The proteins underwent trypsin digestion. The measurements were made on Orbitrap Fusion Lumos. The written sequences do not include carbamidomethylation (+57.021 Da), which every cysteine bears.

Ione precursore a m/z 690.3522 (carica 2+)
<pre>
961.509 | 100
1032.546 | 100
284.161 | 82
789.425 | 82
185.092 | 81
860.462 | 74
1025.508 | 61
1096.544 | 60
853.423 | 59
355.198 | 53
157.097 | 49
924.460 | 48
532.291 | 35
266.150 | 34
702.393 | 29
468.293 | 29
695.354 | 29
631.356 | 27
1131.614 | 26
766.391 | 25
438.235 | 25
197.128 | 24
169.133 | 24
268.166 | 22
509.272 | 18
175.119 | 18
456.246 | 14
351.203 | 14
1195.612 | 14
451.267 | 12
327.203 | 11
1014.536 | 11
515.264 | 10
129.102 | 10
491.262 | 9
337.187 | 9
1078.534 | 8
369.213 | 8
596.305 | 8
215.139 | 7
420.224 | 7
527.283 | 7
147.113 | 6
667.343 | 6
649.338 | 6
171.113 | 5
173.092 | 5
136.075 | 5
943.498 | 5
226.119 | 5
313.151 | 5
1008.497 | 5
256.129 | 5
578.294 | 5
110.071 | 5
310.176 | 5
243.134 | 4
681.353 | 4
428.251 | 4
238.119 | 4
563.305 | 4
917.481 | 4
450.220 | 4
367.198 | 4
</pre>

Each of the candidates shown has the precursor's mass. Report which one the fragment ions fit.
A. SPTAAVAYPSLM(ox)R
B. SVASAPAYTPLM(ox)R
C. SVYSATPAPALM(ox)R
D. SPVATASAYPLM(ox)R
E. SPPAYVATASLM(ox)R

It's D: SPVATASAYPLM(ox)R.

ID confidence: 95%
Interpreted peaks: 175.119 -> y1 +R, 532.291 -> y4 +PLM(ox), 695.354 -> y5 +Y, 766.391 -> y6 +A, 853.423 -> y7 +S, 924.460 -> y8 +A, 1025.508 -> y9 +T, 1096.544 -> y10 +A, 1195.612 -> y11 +V, 185.092 -> b2 +SP, 284.161 -> b3 +V, 355.198 -> b4 +A, 456.246 -> b5 +T, 527.283 -> b6 +A, 468.293 -> y4-CH4SO, 515.264 -> y4-NH3, 631.356 -> y5-CH4SO, 702.393 -> y6-CH4SO, 789.425 -> y7-CH4SO, 860.462 -> y8-CH4SO, 961.509 -> y9-CH4SO, 1032.546 -> y10-CH4SO, 1078.534 -> y10-H2O, 1131.614 -> y11-CH4SO, 266.150 -> b3-H2O, 337.187 -> b4-H2O, 438.235 -> b5-H2O, 509.272 -> b6-H2O, 596.305 -> b7-H2O, 667.343 -> b8-H2O, 157.097 -> a2, 327.203 -> a4, 428.251 -> a5, 681.353 -> precursor-H2O++, 169.133 -> internal PV-CO, 171.113 -> internal VA, 173.092 -> internal AT, 197.128 -> internal PV, 268.166 -> internal PVA, 369.213 -> internal PVAT, 136.075 -> imm. Y